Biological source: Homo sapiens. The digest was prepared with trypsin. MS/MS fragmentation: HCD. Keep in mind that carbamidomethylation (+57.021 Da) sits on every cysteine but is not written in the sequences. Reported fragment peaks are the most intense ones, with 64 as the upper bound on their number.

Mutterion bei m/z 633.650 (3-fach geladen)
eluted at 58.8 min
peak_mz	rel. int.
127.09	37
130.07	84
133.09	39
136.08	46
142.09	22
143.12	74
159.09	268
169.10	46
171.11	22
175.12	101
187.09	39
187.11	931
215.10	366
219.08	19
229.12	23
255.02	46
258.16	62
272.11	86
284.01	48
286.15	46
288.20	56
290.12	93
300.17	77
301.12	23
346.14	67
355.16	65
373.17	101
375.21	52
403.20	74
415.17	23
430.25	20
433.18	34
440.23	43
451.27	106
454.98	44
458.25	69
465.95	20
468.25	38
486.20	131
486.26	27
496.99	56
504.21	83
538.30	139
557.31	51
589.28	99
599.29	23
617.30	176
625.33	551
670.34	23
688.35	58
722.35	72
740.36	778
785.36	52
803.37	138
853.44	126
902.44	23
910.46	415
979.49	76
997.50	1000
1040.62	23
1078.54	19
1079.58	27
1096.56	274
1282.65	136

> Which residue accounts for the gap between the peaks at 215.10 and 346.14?
The separation is 131.04, consistent with methionine (M) at residue mass 131.04.

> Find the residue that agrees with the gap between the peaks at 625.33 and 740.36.
Gap of 115.03 observed, consistent with residue mass 115.03 for aspartate (D).

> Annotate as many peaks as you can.
y9 997.50; a2 187.11; y6 740.36; y5 625.33; y8 910.46; b2 215.10; y10 1096.56; Imm-W 159.09; b6 617.30; y4 538.30; b7 803.37; y11 1282.65; b5-H2O 486.20; y7 853.44; y3 451.27; internal-SGLD 373.17; y1 175.12; internal-MSA 290.12; internal-MSA-H2O 272.11; b5 504.21; internal-LW 300.17; y9-H2O 979.49; internal-MSAL 403.20; internal-GL-CO 143.12; y6-H2O 722.35; b3 346.14; internal-WV-CO 258.16; y2 288.20; b7-H2O 785.36; Imm-Y 136.08; internal-WV 286.15; b4 433.18; b8 902.44; b6-H2O 599.29; internal-LD 229.12; b4-H2O 415.17; internal-GL 171.11; internal-MS 219.08

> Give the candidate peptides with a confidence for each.
1. DVMSALWVSGLDSSYLR [0.99]

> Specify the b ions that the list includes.
b2, b3, b4, b5, b6, b7 and b8.

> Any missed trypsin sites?
No.

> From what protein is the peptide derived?
Gigaxonin (GAN, Q9H2C0), residues 216 to 232.

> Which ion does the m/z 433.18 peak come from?
The peak at m/z 433.18 is assigned to b4, which represents the first 4 residues (DVMS), charge 1+.